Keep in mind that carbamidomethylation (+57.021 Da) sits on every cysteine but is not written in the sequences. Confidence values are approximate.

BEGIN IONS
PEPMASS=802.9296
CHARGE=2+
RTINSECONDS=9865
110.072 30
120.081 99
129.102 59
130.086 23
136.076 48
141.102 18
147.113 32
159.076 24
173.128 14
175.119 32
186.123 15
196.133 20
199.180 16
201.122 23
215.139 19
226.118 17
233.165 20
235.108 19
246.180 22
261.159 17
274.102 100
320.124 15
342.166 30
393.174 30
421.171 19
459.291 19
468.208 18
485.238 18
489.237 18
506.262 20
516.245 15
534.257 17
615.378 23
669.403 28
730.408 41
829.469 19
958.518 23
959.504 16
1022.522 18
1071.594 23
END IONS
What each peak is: F immonium (120.081) | y1-H2O (129.102) | y1-NH3 (130.086) | y1 (147.113) | b2 (159.076) | int. FL-CO (233.165) | y2 (246.180) | int. FL (261.159) | b3 (274.102) | int. GDF (320.124) | a4 (393.174) | b4 (421.171) | y4 (459.291) | a5 (506.262) | b5-H2O (516.245) | b5 (534.257) | y6 (615.378) | y7 (730.408) | y8 (829.469) | y9 (958.518) | y10 (1071.594)
Likeliest peptide: TGDFLIEVN[+0.9840]GVNVVK
How sure: near certain, 99%
Other possibilities: -
Modified residues: deamidation on N9
Elemental formula: C72H117N17O24
Theoretical neutral mass: 1603.8457 Da
Matched intensity: 61%
Backbone bonds with an ion: 11 of 14
Organism: Homo sapiens
Precursor neutral mass: 1603.845 Da
Order not fixed by the main ion series: T1-G2, G10-V11, N12-V13

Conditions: Taxonomy: Homo sapiens. Experimental condition: strain: primary human umbilical vein endothelial cells (HUVEC); material: cells; extract: nuclear protein fraction; treatment: untreated control; method: Q Exactive, data-dependent label-free. The digestion used trypsin. The fragments were produced by HCD.